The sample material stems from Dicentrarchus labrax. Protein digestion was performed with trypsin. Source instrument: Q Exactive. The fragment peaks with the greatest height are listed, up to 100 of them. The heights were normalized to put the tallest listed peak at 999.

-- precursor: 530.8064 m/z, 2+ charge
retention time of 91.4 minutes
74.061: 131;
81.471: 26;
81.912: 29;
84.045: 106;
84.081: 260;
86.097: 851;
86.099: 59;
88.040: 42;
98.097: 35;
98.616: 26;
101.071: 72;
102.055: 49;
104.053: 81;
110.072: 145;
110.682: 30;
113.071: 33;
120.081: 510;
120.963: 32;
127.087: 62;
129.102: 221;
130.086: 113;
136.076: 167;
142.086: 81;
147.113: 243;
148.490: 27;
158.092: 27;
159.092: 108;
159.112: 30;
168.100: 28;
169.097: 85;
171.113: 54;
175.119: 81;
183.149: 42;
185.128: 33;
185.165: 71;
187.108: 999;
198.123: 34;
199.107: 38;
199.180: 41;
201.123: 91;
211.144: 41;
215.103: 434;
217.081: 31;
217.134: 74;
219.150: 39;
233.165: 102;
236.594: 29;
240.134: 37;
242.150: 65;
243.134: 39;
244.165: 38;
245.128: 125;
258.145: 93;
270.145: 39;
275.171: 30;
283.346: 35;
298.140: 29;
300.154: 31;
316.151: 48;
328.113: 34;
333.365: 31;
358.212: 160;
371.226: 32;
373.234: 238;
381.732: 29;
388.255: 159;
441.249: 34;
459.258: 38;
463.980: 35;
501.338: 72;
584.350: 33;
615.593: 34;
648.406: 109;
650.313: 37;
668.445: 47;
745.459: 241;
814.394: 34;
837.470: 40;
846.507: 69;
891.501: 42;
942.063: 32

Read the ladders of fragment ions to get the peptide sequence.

Neutral precursor mass: 1059.598 Da, from m/z 530.8064 at charge 2+.

y ladder as read from the C-terminus, with water plus a proton (19.018) as the base:
y1 147.113: +128.095 = K
y2 275.171: +128.058 = Q
y3 388.255: +113.084 = L/I
y4 501.338: +113.083 = L/I
y5 648.406: +147.068 = F
y6 745.459: +97.053 = P
y7 846.507: +101.048 = T
From the final y ion to the whole peptide (MH+): 214.10 = a gap consistent with D + V

Starting from a proton (1.007), the b series reads from the N-terminus:
b2 215.103: +214.096 = a gap consistent with D + V
b3 316.151: +101.048 = T

Result: {214.096}TPFLLQK, incomplete where a mass is shown. L = Leu or Ile.

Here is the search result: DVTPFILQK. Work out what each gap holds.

214.096 Da is DV, whose residues add up to 214.095.
Total: 1059.596 Da calculated, 1059.598 Da from the precursor.

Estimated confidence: confident, 99%
Fragment annotation:
74.061 → imm T
84.045 → imm Q-NH3
84.081 → imm K-NH3
86.097 → imm L/I
88.040 → a(1)
101.071 → imm Q
120.081 → imm F
129.102 → y(1)-H2O
130.086 → y(1)-NH3
147.113 → y(1)
171.113 → TP-CO internal
187.108 → a(2)
199.107 → TP internal
201.123 → VT internal
215.103 → b(2)
217.134 → PF-CO internal
242.150 → LQ internal
245.128 → PF internal
258.145 → y(2)-NH3
275.171 → y(2)
298.140 → b(3)-H2O
316.151 → b(3)
358.212 → PFI internal
371.226 → y(3)-NH3
373.234 → y(6)(2+)
388.255 → y(3)
459.258 → TPFI internal
501.338 → y(4)
648.406 → y(5)
745.459 → y(6)
846.507 → y(7)